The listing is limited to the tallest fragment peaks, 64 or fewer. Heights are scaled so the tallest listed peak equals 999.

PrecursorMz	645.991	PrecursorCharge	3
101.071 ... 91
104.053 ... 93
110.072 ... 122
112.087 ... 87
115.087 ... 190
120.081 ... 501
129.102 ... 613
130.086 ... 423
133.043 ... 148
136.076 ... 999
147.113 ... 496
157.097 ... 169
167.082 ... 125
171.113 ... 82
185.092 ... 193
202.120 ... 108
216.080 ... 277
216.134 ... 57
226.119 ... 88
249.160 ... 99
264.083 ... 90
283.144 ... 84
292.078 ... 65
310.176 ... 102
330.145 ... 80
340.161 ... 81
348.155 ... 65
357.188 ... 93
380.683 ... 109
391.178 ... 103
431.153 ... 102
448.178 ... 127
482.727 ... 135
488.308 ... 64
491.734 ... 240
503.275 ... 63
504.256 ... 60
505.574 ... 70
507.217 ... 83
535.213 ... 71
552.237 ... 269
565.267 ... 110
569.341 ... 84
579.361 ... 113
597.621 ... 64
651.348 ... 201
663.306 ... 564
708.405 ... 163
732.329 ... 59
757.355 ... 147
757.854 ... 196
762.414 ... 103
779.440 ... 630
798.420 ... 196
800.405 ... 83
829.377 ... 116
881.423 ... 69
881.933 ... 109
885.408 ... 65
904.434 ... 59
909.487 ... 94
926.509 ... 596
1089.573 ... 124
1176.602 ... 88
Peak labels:
147.113 → y1
310.176 → y2
579.361 → y4
708.405 → y5
779.440 → y6
926.509 → y7
1089.573 → y8
1176.602 → y9
292.078 → b2
448.178 → b3
535.213 → b4
663.306 → b5
380.683 → b6²⁺
757.355 → b12²⁺
129.102 → y1-H2O
130.086 → y1-NH3
762.414 → y6-NH3
909.487 → y7-NH3
431.153 → b3-NH3
216.080 → b3-NH3²⁺
829.377 → b7-H2O
133.043 → a1
264.083 → a2
507.217 → a4
157.097 → PS-CO internal
167.082 → PS-H2O internal
185.092 → PS internal
216.134 → SK internal
330.145 → PSY-H2O internal
348.155 → PSY internal
357.188 → AER internal
503.275 → MRSK internal
504.256 → FAER internal
104.053 → immonium M
112.087 → immonium R-NH3
120.081 → immonium F
136.076 → immonium Y
757.854 → b12²⁺ iso1
Best hit: C[+57.0215]MRSKPSYFAERLYK (very high, 99%)
Mods: carbamidomethylation on C1
Formula: C86H134N24O23S2
Calculated mass: 1934.9495 Da
Intensity explained: 74%
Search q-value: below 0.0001
Stretches of unproven order: C1-M2

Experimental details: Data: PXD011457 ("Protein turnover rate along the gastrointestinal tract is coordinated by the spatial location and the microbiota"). The sample originates from Mus musculus. Sample conditions: fraction: SAX fraction pH 11. Protein digestion was performed with trypsin. Peptides were fragmented with HCD.